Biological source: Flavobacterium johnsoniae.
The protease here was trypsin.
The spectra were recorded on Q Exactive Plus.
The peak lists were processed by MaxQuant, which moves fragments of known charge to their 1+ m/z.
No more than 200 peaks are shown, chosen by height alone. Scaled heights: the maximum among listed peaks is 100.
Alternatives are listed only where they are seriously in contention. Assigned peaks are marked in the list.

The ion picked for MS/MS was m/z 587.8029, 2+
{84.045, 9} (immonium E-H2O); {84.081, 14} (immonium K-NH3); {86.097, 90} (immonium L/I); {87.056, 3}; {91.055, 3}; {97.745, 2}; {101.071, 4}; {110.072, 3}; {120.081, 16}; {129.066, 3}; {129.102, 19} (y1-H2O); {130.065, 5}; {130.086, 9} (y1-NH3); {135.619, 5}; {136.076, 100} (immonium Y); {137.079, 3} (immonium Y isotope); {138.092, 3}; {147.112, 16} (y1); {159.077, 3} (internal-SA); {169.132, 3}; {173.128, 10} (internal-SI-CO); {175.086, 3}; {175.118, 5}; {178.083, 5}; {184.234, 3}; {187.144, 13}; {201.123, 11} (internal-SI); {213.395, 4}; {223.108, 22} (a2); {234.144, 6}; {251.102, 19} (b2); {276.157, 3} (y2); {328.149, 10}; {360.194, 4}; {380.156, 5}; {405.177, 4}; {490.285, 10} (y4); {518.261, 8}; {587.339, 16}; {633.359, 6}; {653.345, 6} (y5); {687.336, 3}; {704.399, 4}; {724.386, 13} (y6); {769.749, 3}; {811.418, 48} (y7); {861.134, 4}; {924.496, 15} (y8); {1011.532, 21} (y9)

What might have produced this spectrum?
  YSISAYTIEK, 99%

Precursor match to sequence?
The calculated m/z is 587.8032, so the error is -0.4 ppm.